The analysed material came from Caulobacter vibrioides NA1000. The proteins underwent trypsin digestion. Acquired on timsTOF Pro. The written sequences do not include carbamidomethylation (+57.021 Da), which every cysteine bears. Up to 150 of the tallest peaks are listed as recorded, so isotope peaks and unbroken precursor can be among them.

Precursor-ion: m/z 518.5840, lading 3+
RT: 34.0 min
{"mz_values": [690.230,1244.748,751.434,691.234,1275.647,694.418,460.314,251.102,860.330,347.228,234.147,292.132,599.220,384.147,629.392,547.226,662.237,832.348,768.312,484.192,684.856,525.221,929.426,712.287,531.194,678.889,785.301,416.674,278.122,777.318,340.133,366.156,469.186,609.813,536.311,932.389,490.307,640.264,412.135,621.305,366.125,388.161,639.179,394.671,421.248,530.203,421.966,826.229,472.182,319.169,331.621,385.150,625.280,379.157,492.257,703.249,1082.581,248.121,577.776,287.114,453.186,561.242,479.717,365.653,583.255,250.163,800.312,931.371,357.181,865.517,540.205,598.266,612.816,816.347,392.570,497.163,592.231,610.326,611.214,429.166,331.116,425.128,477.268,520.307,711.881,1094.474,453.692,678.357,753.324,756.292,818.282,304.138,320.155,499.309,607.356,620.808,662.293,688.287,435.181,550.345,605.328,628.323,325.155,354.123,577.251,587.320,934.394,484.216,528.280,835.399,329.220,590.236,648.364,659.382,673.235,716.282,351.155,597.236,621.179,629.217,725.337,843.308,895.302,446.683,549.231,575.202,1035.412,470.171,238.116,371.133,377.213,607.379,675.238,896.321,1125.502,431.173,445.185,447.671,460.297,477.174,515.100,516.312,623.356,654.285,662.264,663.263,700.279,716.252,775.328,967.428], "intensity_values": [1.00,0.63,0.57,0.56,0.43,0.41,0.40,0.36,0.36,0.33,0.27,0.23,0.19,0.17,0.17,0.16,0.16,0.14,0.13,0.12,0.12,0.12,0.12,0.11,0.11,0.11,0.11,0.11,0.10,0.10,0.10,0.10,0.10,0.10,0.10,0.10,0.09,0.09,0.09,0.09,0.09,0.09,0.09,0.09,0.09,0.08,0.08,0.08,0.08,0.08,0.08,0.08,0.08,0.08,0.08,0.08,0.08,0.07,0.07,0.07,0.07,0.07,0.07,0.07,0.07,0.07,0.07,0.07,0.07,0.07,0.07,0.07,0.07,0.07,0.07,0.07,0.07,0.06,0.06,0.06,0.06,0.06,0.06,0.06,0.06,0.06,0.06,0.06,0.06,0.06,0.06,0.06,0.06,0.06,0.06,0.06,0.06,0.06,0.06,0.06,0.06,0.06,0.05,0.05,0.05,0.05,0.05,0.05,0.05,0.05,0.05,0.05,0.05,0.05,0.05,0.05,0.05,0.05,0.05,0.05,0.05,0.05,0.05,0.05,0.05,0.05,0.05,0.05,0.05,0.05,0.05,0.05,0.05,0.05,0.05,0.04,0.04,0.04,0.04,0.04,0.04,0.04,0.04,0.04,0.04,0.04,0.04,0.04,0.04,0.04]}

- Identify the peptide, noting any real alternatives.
  DYGHGCLGAYIISK (high, 99%)

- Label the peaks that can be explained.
  234.147 = y2, 251.102 = a2, 329.220 = y3-18, 347.228 = y3, 460.314 = y4, 477.268 = YIIS internal, 530.203 = b5, 609.813 = y11^2+, 662.237 = a6, 690.230 = b6, 691.234 = b6 isotope, 694.418 = y6, 751.434 = y7, 785.301 = b7-18, 860.330 = b8, 931.371 = b9, 1275.647 = y12